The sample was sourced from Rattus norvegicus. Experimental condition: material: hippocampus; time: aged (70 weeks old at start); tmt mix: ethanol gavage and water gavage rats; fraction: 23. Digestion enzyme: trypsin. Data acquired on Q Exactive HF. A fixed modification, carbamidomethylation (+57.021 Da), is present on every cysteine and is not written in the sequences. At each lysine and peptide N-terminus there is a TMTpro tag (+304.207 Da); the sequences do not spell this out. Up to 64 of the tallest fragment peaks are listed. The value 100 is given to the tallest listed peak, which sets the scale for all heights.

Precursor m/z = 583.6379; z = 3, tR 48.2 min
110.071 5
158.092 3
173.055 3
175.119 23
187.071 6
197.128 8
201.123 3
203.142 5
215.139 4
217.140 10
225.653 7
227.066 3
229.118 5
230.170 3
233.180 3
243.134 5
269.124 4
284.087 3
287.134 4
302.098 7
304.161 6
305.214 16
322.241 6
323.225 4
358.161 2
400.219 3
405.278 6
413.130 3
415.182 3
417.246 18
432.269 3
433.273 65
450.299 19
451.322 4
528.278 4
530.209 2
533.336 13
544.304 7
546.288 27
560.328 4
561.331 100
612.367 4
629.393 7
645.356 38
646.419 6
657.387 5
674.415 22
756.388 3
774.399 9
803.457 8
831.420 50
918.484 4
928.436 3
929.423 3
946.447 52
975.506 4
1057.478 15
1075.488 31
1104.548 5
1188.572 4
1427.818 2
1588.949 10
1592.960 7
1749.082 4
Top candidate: QQLEDGEVEIER
Assignment confidence: secure
Modified residues: only the fixed ones
Molecular formula: C67[13C]7H122N18[15N]2O28
Monoisotopic mass: 1747.8913 Da
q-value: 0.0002
Source protein: Ras-specific guanine nucleotide-releasing factor 1 (Rasgrf1, P28818)
Residues: 162-173
Observed mass: 1747.892 Da
Fragment ions: y1-NH3 = 158.092 | internal-DG = 173.055 | y1 = 175.119 | internal-GE = 187.071 | internal-EV-CO = 201.123 | internal-LE-CO = 215.139 | internal-EV = 229.118 | internal-LE = 243.134 | internal-EDG-H2O = 284.087 | y2-NH3 = 287.134 | internal-EDG = 302.098 | y2 = 304.161 | tag ion = 305.214 | internal-LED = 358.161 | y3-NH3 = 400.219 | a1 = 405.278 | internal-LEDG = 415.182 | y3 = 417.246 | b1 = 433.273 | y4-H2O = 528.278 | a2 = 533.336 | b2-NH3 = 544.304 | y4 = 546.288 | b2 = 561.331 | y5 = 645.356 | a3 = 646.419 | b3-NH3 = 657.387 | b3 = 674.415 | y6-H2O = 756.388 | y6 = 774.399 | b4 = 803.457 | y7 = 831.420 | b5 = 918.484 | y8-H2O = 928.436 | y8-NH3 = 929.423 | y8 = 946.447 | b6 = 975.506 | y9-H2O = 1057.478 | y9 = 1075.488 | b7 = 1104.548 | y10 = 1188.572